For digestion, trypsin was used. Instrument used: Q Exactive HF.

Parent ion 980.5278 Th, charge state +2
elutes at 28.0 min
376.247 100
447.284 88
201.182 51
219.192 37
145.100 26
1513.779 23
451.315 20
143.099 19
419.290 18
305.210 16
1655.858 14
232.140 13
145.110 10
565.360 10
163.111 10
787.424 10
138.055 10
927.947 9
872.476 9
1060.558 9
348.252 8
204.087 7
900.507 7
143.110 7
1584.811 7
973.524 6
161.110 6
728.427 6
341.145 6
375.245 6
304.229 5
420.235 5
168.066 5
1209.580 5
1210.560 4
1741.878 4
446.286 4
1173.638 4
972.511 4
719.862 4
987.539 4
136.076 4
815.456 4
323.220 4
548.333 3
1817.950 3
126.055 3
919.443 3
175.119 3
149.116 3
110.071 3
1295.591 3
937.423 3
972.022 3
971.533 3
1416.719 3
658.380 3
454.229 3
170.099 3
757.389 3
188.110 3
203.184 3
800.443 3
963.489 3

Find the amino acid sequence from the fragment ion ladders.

The neutral mass is 1959.041 Da for the 2+ precursor at m/z 980.5278.

Start at 19.018 (water plus a proton) and follow the y series from the C-terminus:
y1 451.315: +432.297 = K(+304.21)
y2 565.360: +114.045 = N
y3 728.427: +163.067 = Y
y4 815.456: +87.029 = S
y5 872.476: +57.020 = G
y6 973.524: +101.048 = T
y7 1060.558: +87.034 = S
y8 1173.638: +113.080 = L/I
y 1416.719: +243.081 = a gap (could be D + Q, or E + N, or G + W, in either order)
y 1513.779: +97.060 = P
y 1584.811: +71.032 = A
Interval from the last y ion to the full peptide (MH+): 375.24 = A with the terminal +304.21

The b ions, taken from the N-terminus, build up from a proton (1.007):
b1 376.247: +375.240 = A with the terminal +304.21
b2 447.284: +71.037 = A
b 658.380: +211.096 = a gap (could be N + P, in either order)
b 787.424: +129.044 = E
b 900.507: +113.083 = L/I
b 987.539: +87.032 = S

b 658.380 plus y 1416.719 differs from the neutral mass plus two protons by 114.04 = maybe N, or G + G

These steps get as far as (itraq8)-AAP{114.04}ELSTGSYNK(itraq8), leaving the gaps open. Any L could be I.

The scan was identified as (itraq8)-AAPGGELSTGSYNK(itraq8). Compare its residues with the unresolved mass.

Gap 114.04 -> GG (114.043)
Total: 1959.052 Da calculated, 1959.041 Da from the precursor.

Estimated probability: 0.99
Identified fragments:
* 376.247 = b1
* 447.284 = b2
* 1513.779 = y12
* 451.315 = y1
* 419.290 = a2
* 305.210 = tag ion
* 565.360 = y2
* 787.424 = b6
* 872.476 = y5
* 1060.558 = y7
* 348.252 = a1
* 900.507 = b7
* 1584.811 = y13
* 973.524 = y6
* 728.427 = y3
* 341.145 = internal PGGE
* 1173.638 = y8
* 987.539 = b8
* 136.076 = Y immonium
* 815.456 = y4
* 548.333 = y2-NH3
* 972.022 = prec-NH3^2
* 971.533 = prec-H2O^2
* 1416.719 = y11
* 658.380 = b5
* 454.229 = internal PGGEL
* 757.389 = y12^2